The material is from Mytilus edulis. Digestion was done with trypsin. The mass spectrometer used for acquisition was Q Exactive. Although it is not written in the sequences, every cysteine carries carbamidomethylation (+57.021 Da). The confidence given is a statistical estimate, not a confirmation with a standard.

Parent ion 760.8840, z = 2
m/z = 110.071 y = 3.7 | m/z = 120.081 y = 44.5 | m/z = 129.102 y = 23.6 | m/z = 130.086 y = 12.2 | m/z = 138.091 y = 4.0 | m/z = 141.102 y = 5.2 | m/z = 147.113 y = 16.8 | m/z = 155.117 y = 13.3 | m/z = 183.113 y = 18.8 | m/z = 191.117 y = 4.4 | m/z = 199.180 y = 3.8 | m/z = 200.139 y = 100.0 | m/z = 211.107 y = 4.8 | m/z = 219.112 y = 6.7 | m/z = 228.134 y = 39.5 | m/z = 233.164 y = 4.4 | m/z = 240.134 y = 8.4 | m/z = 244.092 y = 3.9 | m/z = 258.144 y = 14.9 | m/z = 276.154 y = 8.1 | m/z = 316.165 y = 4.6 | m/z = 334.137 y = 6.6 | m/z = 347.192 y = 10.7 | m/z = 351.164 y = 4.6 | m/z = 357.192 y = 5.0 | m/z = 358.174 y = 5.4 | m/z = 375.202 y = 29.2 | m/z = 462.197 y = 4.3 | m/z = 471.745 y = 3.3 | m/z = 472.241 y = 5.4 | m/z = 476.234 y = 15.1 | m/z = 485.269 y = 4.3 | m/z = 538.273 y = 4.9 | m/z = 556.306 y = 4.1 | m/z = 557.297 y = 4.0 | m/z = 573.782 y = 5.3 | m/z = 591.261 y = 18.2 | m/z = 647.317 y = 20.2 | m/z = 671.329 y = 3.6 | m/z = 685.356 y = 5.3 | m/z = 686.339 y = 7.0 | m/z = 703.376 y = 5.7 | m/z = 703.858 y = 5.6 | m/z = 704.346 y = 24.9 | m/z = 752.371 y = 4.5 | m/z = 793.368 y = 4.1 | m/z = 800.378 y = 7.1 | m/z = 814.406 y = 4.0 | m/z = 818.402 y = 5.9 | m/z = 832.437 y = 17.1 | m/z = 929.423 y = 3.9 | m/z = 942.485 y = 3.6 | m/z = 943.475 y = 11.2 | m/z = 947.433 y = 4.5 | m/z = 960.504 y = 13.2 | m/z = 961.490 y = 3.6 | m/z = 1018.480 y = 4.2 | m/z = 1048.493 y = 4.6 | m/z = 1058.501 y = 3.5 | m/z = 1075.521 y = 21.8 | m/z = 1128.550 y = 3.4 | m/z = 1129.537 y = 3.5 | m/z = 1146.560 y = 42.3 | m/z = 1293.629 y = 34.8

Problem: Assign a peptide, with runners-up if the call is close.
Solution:
#1 NLFADQKIDEAEK: 99%

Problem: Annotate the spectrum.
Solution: 147.113 y1, 276.154 y2, 347.192 y3, 476.234 y4, 591.261 y5, 704.346 y6, 832.437 y7, 960.504 y8, 1075.521 y9, 538.273 y9++, 1146.560 y10, 573.782 y10++, 1293.629 y11, 647.317 y11++, 703.858 y12++, 228.134 b2, 375.202 b3, 129.102 y1-H2O, 130.086 y1-NH3, 258.144 y2-H2O, 686.339 y6-H2O, 942.485 y8-H2O, 943.475 y8-NH3, 471.745 y8-H2O++, 472.241 y8-NH3++, 1058.501 y9-NH3, 1128.550 y10-H2O, 1129.537 y10-NH3, 211.107 b2-NH3, 357.192 b3-H2O, 358.174 b3-NH3, 200.139 a2, 752.371 p-NH3++, 191.117 internal FA-CO, 219.112 internal FA, 244.092 internal DQ, 334.137 internal FAD, 462.197 internal FADQ, 485.269 internal DQKI, 120.081 immonium F

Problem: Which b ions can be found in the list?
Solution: b2 and b3.

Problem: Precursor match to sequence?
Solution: The error is +1.1 ppm, given a calculated m/z of 760.8832.